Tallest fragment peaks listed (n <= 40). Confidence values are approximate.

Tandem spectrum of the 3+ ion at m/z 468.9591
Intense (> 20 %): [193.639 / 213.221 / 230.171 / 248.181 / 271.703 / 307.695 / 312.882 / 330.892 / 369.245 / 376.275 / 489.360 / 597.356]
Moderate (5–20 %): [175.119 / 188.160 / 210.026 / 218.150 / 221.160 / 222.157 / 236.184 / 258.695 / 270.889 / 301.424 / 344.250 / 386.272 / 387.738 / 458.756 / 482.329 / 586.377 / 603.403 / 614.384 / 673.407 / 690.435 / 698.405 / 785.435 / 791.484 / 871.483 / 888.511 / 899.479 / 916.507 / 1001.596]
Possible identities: {"[TMT6plex]-RLDTSNLK[TMT6plex]": "99%"}
PTMs: a TMT 6/10/11-plex tag on the N-terminus and a TMT 6/10/11-plex tag on K8 | Calculated mass: 1403.8502 Da | Explained intensity: 60% | Bond coverage: 6 of 7 | Source protein: Rho guanine nucleotide exchange factor 12 (Arhgef12, Q8R4H2) | Organism: Mus musculus
Matched peaks:
- 193.64: b1^2
- 230.17: cleaved tag
- 307.70: b3^2
- 376.28: y1
- 386.27: b1
- 458.76: b6^2
- 482.33: b2-NH3
- 489.36: y2
- 597.36: b3-NH3
- 603.40: y3
- 614.38: b3
- 673.41: y4-NH3
- 690.44: y4
- 698.41: b4-NH3
- 785.44: b5-NH3
- 791.48: y5
- 888.51: a6
- 899.48: b6-NH3
- 916.51: b6

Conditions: The origin of the sample is Mus musculus. Conditions of this sample: run type: fraction series; material: hippocampus; time: 12 months of age; extract: RIPA-insoluble fraction (8 M urea, 2% SDS); tmt mix: wild type and N40K transgenic; fraction: 15. Proteolysis was carried out with trypsin. Recorded with HCD fragmentation (instrument: Q Exactive HF).